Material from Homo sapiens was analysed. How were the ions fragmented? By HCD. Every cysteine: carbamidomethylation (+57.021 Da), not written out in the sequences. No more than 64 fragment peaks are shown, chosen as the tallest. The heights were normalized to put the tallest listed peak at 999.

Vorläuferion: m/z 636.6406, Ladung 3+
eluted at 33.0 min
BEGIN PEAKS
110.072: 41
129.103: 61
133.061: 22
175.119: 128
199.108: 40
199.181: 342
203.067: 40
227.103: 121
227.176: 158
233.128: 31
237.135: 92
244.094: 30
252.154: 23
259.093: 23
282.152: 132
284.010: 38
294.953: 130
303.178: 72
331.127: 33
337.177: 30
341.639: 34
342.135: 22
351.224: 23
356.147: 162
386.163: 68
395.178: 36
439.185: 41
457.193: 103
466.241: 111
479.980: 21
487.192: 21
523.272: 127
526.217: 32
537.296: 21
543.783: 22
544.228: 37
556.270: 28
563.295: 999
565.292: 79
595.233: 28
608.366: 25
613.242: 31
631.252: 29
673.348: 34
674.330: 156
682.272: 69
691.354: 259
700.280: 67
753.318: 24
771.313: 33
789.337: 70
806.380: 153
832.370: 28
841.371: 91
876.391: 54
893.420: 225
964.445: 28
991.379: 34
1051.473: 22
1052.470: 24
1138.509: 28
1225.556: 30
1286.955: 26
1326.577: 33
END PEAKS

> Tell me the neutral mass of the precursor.
1906.900 Da; that is (m/z − 1.00728) times 3.

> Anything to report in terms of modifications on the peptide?
No.

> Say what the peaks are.
- 563.295: y4
- 199.181: a2
- 691.354: y5
- 893.420: y7
- 356.147: internal PEE
- 227.176: b2
- 674.330: y5-NH3
- 806.380: y6
- 282.152: y4^2+
- 175.119: y1
- 227.103: internal PE
- 466.241: y3
- 457.193: internal PEET
- 841.371: y15^2+
- 303.178: y2
- 876.391: y7-NH3
- 199.108: internal PE-CO
- 203.067: internal SD
- 544.228: internal PEETS
- 395.178: y6-NH3^2+
- 331.127: internal SDQ
- 244.094: internal DQ
- 1225.556: y11
- 964.445: y8
- 1138.509: y10
- 832.370: y15-H2O^2+
- 1052.470: y9 M+1
- 259.093: internal EE
- 1051.473: y9

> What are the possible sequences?
ILPEETSSSASDQPYQR, probability 99%

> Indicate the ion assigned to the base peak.
The ion y4 accounts for m/z 563.295: the last 4 residues (PYQR), charge 1+.

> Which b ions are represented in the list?
b2.

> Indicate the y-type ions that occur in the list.
y1, y2, y3, y4, y5, y6, y7, y8, y9, y10, y11 and y15.

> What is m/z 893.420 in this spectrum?
That peak, m/z 893.420, is y7: the last 7 residues (SDQPYQR), charge 1+.